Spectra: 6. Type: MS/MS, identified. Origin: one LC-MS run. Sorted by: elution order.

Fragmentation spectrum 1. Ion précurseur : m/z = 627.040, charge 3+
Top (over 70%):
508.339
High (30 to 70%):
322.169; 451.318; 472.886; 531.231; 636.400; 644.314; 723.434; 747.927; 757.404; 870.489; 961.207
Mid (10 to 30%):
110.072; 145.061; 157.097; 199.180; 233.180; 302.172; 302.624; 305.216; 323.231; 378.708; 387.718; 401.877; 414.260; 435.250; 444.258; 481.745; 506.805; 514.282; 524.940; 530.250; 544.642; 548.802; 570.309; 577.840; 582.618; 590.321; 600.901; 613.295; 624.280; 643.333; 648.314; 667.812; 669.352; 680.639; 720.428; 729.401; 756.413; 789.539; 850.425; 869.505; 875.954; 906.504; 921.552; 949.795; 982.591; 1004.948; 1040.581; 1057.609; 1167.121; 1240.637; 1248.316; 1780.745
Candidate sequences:
- QPQGHLLLIGVSGAGK[+304.2071] [90%]
Intensity explained: 52%; Bond coverage: 7 of 15; Order not shown by the fragments: Q1-L7, I9-G10, G13-A14
Assignments:
y1: 451.318
y2: 508.339
y4: 636.400
y5: 723.434
b7++: 387.718
b8++: 444.258
b10: 1057.609
b5-H2O: 530.250
b5-NH3: 531.231
b6-H2O: 643.333
b6-NH3: 644.314
b6-H2O++: 322.169
b7-H2O: 756.413
b7-NH3: 757.404
b7-H2O++: 378.708
b8-H2O: 869.505
b8-NH3: 870.489
b8-H2O++: 435.250
b9-H2O: 982.591
b10-NH3: 1040.581
int. SG: 145.061
int. GV: 157.097
Imm-H: 110.072
cleaved tag: 305.216

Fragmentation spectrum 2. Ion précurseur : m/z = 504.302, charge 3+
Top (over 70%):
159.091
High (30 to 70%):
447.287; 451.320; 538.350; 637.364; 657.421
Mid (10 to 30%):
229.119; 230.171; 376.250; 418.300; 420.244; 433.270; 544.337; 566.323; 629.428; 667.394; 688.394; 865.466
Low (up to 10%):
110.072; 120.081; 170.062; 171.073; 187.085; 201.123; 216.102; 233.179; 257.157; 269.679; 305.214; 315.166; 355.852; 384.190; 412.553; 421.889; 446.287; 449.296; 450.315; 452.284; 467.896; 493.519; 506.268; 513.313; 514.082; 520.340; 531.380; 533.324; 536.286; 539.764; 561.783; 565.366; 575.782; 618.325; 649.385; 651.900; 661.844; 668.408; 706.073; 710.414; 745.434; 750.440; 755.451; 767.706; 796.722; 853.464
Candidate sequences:
- [+304.2071]-AAPLWESK[+304.2071] as its M+1 isotope [99%]
Intensity explained: 50%; Bond coverage: 7 of 7; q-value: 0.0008; Order not shown by the fragments: none
Assignments:
y1: 451.320
y2: 538.350
y2++: 269.679
y3: 667.394
y4: 853.464
b1: 376.250
b2: 447.287
b3: 544.337
b4: 657.421
y2-H2O: 520.340
y3-H2O: 649.385
a4: 629.428
parent++: 755.451
Imm-W: 159.091
cleaved tag: 305.214

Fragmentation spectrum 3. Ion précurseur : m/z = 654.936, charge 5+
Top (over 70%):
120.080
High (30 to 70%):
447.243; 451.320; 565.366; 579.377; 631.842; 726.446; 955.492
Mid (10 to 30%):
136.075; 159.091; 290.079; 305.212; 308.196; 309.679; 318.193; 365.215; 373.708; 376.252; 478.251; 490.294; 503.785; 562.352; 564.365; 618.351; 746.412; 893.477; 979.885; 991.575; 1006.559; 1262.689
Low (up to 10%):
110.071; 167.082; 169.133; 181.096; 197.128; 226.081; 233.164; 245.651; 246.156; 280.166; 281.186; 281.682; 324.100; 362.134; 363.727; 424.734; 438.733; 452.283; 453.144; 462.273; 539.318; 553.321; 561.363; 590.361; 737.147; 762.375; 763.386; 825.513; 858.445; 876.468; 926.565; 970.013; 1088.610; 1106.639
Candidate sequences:
- [+304.2071]-ANQQFLVYC[+57.0215]EIDGSGNGWTVFQK[+304.2071] as its M+1 isotope [98%]
Intensity explained: 52%; Bond coverage: 11 of 22; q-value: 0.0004; Order not shown by the fragments: V7-W18
Assignments:
y1: 451.320
y2: 579.377
y3: 726.446
y3++: 363.727
y4: 825.513
y5: 926.565
b1: 376.252
b2: 490.294
b3: 618.351
b4: 746.412
b5: 893.477
b6: 1006.559
y2-NH3: 562.352
y2-NH3++: 281.682
b7-NH3: 1088.610
a3: 590.361
int. C[+57.0215]E: 290.079
int. YC[+57.0215]: 324.100
int. YC[+57.0215]E: 453.144
Imm-F: 120.080
Imm-Y: 136.075
Imm-W: 159.091
cleaved tag: 305.212

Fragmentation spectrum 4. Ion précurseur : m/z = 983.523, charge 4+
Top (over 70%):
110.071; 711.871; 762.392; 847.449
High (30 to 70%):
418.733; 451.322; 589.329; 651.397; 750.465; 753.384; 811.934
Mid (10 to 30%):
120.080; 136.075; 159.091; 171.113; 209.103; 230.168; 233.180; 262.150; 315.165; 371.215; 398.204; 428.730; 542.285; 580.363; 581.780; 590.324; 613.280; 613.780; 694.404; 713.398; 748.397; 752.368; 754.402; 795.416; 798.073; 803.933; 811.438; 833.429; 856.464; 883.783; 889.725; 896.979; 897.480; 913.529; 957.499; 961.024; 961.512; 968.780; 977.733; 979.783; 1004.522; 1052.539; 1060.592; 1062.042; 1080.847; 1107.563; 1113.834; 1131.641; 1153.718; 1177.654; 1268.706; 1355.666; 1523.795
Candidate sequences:
- [+304.2071]-YRPDLIDMNTVAVQSNLANLEHAFYVAEK[+304.2071] as its M+1 isotope [95%]
Intensity explained: 68%; Bond coverage: 18 of 28; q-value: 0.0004; Order not shown by the fragments: Y1-D4, L5-D7, M8-N9, N16-A18, N19-E21
Assignments:
y1: 451.322
y2: 580.363
y3: 651.397
y4: 750.465
y5: 913.529
y6: 1060.592
y7: 1131.641
y8: 1268.706
y11+++: 542.285
b4++: 418.733
b7: 1177.654
b7++: 589.329
b9++: 711.871
b10: 1523.795
b10++: 762.392
b11++: 811.934
b12++: 847.449
b13++: 896.979
b14++: 961.024
b15++: 1004.522
b23+++: 957.499
y11-H2O++: 803.933
b10-H2O++: 753.384
b16-H2O++: 1052.539
int. VA: 171.113
int. HA: 209.103
int. NTV: 315.165
Imm-H: 110.071
Imm-F: 120.080
Imm-Y: 136.075
b13++ M+1: 897.480

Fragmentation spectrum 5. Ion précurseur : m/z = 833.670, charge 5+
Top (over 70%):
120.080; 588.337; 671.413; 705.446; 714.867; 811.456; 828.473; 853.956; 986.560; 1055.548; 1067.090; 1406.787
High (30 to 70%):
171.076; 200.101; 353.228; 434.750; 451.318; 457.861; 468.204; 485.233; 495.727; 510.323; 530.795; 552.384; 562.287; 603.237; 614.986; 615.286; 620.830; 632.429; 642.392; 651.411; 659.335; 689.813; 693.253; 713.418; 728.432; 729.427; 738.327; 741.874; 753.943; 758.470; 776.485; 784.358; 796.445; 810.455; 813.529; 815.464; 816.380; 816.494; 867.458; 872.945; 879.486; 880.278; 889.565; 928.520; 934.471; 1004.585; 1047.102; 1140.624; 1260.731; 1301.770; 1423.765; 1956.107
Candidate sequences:
- [+304.2071]-VTLSALDTSESSFTPLVVIELAQDVK[+304.2071]EETK[+304.2071] as its M+2 isotope [90%]
Intensity explained: 25%; Bond coverage: 9 of 29; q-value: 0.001; Order not shown by the fragments: V1-S4, T8-F13, T14-L21, A22-D24, V25-K26, E27-T29
Assignments:
y1: 451.318
y4: 810.455
y6++: 671.413
y9++: 828.473
y17++: 1260.731
b4: 705.446
b5: 776.485
b6: 889.565
b7: 1004.585
y13-NH3++: 1047.102
b5-H2O: 758.470
Imm-F: 120.080
y4 M+1: 811.456

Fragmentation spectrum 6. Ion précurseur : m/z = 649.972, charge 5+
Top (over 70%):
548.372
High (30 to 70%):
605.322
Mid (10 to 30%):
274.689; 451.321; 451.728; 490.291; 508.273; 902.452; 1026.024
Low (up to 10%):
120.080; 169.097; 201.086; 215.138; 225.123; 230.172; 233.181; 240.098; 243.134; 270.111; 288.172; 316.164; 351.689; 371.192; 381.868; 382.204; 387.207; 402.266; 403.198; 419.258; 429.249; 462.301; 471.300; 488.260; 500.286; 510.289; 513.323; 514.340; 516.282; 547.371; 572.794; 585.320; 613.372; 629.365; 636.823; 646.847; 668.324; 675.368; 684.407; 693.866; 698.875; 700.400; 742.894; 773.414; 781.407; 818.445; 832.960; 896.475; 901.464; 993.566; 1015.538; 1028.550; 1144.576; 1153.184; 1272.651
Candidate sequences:
- [+304.2071]-NADPAELEQIVLSPAFILAAESLPK[+304.2071] as its M+1 isotope [90%]
Intensity explained: 64%; Bond coverage: 10 of 24; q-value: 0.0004; Order not shown by the fragments: P4-A5, I10-L23
Assignments:
y1: 451.321
y2: 548.372
y2++: 274.689
b1: 419.258
b2: 490.291
b3: 605.322
b5: 773.414
b6: 902.452
b7: 1015.538
b8: 1144.576
b9: 1272.651
a2: 462.301
int. PA: 169.097
int. AE: 201.086
int. EL-CO: 215.138
int. EL-H2O: 225.123
int. EL: 243.134
int. PAF: 316.164
int. LEQ: 371.192
int. SPAF: 403.198
int. PAFI: 429.249
int. PAFILA: 613.372
int. PAELEQ: 668.324
Imm-F: 120.080

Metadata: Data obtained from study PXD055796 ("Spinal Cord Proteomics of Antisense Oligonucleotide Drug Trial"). Sample from Homo sapiens. The enzyme used for digestion was trypsin. The spectra come from Orbitrap Astral, and fragmentation was by HCD.